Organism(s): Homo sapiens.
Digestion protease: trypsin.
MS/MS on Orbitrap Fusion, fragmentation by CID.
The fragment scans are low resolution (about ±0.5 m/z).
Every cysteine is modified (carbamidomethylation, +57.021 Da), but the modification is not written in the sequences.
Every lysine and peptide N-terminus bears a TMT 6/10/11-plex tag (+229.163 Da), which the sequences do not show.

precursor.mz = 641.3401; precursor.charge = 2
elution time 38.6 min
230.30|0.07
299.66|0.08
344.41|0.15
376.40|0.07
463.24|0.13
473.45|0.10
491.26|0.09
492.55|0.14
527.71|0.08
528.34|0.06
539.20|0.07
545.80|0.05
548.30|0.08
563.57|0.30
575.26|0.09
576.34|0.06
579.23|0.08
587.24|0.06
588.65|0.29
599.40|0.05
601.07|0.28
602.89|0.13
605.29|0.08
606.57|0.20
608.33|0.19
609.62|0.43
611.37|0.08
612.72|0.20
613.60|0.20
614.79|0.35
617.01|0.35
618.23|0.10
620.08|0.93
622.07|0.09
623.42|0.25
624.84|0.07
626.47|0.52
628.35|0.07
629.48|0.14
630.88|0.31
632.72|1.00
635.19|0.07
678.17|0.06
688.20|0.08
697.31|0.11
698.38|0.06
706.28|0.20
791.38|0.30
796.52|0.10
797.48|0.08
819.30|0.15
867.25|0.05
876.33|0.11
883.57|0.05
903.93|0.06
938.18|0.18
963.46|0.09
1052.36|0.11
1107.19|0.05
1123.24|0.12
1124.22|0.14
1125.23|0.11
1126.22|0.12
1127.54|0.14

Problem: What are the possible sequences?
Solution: NFGSALGSSGR (high)

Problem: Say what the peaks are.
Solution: y9+ at 791.38 | y10+ at 938.18 | b2+ at 491.26 | b3+ at 548.30 | b4+ at 635.19 | b5+ at 706.28 | b6+ at 819.30 | b7+ at 876.33 | b8+ at 963.46 | b5-H2O+ at 688.20 | y5+ or a2+ at 463.24 | parent-H2O++ at 632.72

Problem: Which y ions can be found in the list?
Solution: y9 and y10.

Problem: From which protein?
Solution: Rho guanine nucleotide exchange factor 10-like protein (ARHGEF10L, Q9HCE6), residues 1249 to 1259.

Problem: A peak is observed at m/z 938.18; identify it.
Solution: That peak, m/z 938.18, is y10+: the last 10 residues (FGSALGSSGR), charge 1+.

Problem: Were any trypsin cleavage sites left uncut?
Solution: None were missed.